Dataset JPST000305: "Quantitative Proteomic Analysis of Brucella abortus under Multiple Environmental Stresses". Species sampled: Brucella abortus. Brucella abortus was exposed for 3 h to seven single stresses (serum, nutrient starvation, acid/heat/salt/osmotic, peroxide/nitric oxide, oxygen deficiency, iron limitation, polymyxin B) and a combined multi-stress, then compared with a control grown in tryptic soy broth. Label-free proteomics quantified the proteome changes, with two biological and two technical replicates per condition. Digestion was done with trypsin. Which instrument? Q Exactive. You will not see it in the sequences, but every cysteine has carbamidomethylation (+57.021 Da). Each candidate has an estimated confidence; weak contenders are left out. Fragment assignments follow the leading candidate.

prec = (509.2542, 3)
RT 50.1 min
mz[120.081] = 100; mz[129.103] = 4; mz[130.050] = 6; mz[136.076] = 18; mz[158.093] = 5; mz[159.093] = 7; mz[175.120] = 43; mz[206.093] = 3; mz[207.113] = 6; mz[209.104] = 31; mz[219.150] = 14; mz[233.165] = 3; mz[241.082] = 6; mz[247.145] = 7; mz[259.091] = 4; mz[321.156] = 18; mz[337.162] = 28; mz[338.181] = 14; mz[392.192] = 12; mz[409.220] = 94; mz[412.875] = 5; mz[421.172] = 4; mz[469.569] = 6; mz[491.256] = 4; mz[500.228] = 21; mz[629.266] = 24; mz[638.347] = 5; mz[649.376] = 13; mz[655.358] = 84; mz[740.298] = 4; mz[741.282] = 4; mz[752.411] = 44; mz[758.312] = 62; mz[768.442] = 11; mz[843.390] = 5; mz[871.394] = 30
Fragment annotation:
* 175.12 = y1
* 338.18 = y2
* 409.22 = y3
* 655.36 = y5
* 768.44 = y6
* 209.10 = b2
* 337.16 = b3
* 500.23 = b4
* 629.27 = b5
* 758.31 = b6
* 871.39 = b7
* 158.09 = y1-NH3
* 321.16 = y2-NH3
* 392.19 = y3-NH3
* 491.26 = y4-NH3
* 740.30 = b6-H2O
* 741.28 = b6-NH3
* 219.15 = int FV-CO
* 241.08 = int EE-H2O
* 247.15 = int FV
* 259.09 = int EE
* 421.17 = int QYE
* 120.08 = immonium F
* 136.08 = immonium Y
Likeliest peptide: AHQYEELFVAYR, probability 0.99
Precursor mass error: +3.0 ppm
Bonds covered: 9 of 11
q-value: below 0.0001
Organism: Brucella abortus